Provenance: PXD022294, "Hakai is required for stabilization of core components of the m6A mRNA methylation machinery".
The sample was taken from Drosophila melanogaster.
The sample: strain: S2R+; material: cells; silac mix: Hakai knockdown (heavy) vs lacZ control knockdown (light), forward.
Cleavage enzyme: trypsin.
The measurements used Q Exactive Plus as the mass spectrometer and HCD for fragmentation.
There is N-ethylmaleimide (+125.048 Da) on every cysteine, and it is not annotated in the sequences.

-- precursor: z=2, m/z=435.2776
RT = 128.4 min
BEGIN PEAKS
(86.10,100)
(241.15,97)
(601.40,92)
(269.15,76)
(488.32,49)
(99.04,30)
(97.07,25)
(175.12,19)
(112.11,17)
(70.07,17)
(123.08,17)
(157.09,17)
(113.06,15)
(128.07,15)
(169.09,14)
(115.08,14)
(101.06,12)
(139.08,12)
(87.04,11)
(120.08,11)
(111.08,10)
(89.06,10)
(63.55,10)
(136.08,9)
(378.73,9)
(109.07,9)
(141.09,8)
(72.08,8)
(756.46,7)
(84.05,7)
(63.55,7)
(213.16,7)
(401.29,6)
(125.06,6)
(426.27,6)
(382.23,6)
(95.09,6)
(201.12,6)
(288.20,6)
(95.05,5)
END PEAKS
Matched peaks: no assignments
Top hit: unknown
Observed mass: 868.541 Da